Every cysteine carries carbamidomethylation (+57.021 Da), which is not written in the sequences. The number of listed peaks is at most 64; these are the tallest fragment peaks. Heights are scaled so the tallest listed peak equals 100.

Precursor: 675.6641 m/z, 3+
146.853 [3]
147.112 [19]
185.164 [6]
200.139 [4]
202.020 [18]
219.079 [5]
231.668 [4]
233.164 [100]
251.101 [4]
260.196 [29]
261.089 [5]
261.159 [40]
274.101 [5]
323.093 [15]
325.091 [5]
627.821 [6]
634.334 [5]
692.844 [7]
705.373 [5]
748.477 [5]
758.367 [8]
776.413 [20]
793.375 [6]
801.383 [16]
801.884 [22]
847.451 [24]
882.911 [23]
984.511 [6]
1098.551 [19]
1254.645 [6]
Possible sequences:
#1 FLYSMEGVNHAAATSGEIK (0.99)
Modifications: none | Elemental formula: C89H137N23O29S | Mass error: +1.6 ppm | Intensity explained: 81% | Backbone bonds with an ion: 11 of 18 | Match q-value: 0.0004 | Observed mass: 2023.970 Da
Fragment matches: 147.112 y1; 260.196 y2; 634.334 y6; 705.373 y7; 776.413 y8; 847.451 y9; 984.511 y10; 1098.551 y11; 1254.645 y13; 627.821 y13^2+; 801.383 y16^2+; 882.911 y17^2+; 261.159 b2; 233.164 a2; 219.079 int. SM; 251.101 int. YS; 261.089 int. ME; 274.101 int. SGE; 801.884 y16^2+ 13C

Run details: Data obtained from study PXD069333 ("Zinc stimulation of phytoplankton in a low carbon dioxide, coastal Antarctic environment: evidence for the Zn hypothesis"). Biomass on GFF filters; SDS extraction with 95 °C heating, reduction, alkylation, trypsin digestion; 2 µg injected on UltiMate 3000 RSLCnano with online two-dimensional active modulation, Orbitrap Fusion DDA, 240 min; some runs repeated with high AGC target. Sample details: organism: marine phytoplankton community (marine metagenome); material: seawater particulate biomass on GFF filter; setting: coastal Antarctic surface ocean, shipboard incubation; treatment: zinc. Protein cleavage by trypsin. Source instrument: Orbitrap Fusion.